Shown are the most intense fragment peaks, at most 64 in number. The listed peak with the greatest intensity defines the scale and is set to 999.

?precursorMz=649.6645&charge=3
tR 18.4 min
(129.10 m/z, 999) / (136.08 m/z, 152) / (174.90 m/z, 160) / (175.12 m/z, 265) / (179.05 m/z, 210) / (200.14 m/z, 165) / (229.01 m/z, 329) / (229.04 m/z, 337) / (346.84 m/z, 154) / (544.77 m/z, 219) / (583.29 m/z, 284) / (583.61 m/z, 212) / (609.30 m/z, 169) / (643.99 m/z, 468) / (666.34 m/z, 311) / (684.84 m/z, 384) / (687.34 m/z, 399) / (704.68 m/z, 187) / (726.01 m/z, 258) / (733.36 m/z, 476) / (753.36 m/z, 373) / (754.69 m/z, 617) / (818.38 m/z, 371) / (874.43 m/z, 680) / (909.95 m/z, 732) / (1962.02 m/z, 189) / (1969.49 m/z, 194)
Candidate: KALEHHRSEIQAEQDR
Posterior probability: 90%
Other candidates: -
Modified residues: none
Elemental formula: C80H131N29O28
Monoisotopic mass: 1945.9718 Da
Mass error: -0.1 ppm
Intensity explained: 36%
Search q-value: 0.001
Protein's organism: Homo sapiens
Interpreted peaks: [(175.12, "y1"), (684.84, "y11^2+"), (753.36, "y12^2+"), (874.43, "y14^2+"), (583.29, "y14^3+"), (909.95, "y15^2+"), (200.14, "b2"), (643.99, "precursor-NH3^3+")]

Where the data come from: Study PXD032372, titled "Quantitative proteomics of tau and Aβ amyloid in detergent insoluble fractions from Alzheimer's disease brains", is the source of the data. The sample was obtained from Homo sapiens. The peptides come from proteins digested with Lys-N. Acquisition details: instrument Orbitrap Eclipse, fragmentation HCD.